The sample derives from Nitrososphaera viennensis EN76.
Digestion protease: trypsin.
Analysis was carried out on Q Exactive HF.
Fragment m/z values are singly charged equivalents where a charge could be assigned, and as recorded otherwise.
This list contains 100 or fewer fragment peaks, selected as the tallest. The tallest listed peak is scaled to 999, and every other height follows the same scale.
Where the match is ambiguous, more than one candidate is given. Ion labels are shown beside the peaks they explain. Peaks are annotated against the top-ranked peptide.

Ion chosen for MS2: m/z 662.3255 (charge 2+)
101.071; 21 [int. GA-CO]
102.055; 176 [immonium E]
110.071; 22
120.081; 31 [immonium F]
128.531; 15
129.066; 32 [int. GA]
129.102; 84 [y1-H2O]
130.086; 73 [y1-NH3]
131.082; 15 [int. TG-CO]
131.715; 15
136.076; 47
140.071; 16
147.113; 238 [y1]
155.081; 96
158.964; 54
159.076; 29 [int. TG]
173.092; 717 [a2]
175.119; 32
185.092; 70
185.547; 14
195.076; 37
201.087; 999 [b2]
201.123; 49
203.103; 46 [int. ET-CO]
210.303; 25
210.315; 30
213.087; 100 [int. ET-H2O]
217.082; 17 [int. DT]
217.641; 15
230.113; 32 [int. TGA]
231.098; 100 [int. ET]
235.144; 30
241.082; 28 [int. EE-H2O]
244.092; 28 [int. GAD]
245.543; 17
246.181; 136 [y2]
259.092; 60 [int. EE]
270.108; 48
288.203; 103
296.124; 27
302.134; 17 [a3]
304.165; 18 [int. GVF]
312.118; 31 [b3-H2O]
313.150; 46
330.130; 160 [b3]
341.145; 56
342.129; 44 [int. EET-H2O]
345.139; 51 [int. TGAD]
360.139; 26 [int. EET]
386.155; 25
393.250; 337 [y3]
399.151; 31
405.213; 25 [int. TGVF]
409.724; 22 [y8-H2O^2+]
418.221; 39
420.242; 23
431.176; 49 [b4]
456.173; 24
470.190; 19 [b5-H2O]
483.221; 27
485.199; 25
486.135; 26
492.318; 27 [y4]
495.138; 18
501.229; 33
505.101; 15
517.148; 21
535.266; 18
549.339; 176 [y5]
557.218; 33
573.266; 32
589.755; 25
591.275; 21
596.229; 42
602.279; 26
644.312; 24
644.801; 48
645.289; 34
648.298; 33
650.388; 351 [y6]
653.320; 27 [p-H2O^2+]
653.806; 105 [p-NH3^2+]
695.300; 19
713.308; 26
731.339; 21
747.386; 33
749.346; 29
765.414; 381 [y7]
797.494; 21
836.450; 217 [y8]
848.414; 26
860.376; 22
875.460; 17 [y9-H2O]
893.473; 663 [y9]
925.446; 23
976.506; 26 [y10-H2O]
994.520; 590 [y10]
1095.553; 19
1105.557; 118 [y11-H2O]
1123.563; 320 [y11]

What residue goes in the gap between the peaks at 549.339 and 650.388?
The step is 101.049; threonine (T) has residue mass 101.048 and matches it.

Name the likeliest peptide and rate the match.
  AEETGADTGVFVK (0.99)

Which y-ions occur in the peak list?
y1, y2, y3, y4, y5, y6, y7, y8, y9, y10 and y11.